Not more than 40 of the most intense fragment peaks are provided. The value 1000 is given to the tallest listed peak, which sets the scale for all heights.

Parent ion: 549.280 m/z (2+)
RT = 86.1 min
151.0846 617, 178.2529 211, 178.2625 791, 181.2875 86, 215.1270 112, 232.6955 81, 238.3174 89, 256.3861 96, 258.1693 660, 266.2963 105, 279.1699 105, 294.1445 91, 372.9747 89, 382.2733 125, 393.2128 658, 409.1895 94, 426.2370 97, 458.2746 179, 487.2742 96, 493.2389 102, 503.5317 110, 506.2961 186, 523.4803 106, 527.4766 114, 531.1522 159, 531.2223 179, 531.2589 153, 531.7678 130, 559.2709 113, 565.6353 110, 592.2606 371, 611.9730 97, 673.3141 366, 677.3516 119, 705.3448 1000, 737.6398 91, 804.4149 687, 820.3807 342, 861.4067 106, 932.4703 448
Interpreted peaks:
ion	m/z
y2 +QF	294.1445
y3 +V	393.2128
y4 +L	506.2961
b5	592.2606
b6 +L	705.3448
b7 +V	804.4149
b8 +Q	932.4703
a6	677.3516
Best candidate: ISDEFLVQF
Confidence in the match: probable
Molecular formula: C52H76N10O16; Monoisotopic mass: 1096.5441 Da; Intensity explained: 38%; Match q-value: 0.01; From protein: Unconventional myosin-Ib (MYO1B, O43795); Location: 1093-1101; Precursor neutral mass: 1096.545 Da; Order taken from the database: I1-F5

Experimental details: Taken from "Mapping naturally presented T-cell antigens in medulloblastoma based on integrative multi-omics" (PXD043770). The sample was obtained from Homo sapiens. Sample conditions: material: brain tumor tissue; clinical group: medulloblastoma; extract: HLA class I immunoprecipitation (W6/32). Proteolytic digestion was not part of the sample preparation. Mass spectrometer Orbitrap Fusion Lumos, fragmentation CID.